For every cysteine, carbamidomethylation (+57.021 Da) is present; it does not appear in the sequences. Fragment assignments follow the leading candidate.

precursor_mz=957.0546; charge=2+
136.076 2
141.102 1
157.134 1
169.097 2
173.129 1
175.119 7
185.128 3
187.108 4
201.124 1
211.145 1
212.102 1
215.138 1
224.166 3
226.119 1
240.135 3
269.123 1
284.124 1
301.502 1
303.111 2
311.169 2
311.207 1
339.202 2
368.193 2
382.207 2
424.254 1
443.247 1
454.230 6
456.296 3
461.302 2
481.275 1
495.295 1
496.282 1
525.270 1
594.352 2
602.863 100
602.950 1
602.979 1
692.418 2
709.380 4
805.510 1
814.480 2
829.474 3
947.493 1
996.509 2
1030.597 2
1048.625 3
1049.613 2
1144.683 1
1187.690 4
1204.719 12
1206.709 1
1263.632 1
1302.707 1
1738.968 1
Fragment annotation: 175.119 -> y(1) +R | 456.296 -> y(4) +PLA | 1204.719 -> y(11) | 602.863 -> y(11) 2+ | 829.474 -> y(16) 2+ | 185.128 -> b(2) +IA | 424.254 -> b(5) +APA | 495.295 -> b(6) +A | 594.352 -> b(7) +V | 709.380 -> b(8) +D | 1738.968 -> b(18) | 692.418 -> y(6)-NH3 | 805.510 -> y(7)-NH3 | 1187.690 -> y(11)-NH3 | 1302.707 -> y(12)-NH3 | 157.134 -> a(2) | 141.102 -> int(AP-CO) | 169.097 -> int(AP) | 211.145 -> int(LP) | 240.135 -> int(AAP) | 284.124 -> int(PGE) | 311.169 -> int(AAPA) | 339.202 -> int(PAAV) | 454.230 -> int(PAAVD)
Leading candidate: IAAPAAVDPGEVLPRPLAR
Confidence: 90%
Mods: none
Calculated mass: 1912.0894 Da
Mass error: +2.7 ppm
Backbone bonds with an ion: 8 of 18
Protein match: 3-oxoacyl-[acyl-carrier-protein] synthase 2 (OGH68_10895, A0ABY6I6U0)
Protein's organism: Streptomyces peucetius
Order taken from the database: I1-A2, P4-A5, P9-R15, P16-A18

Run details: Sample: Streptomyces peucetius subsp. caesius. Proteins were proteolysed with trypsin. Fragmentation by HCD; spectra measured on Q Exactive HF.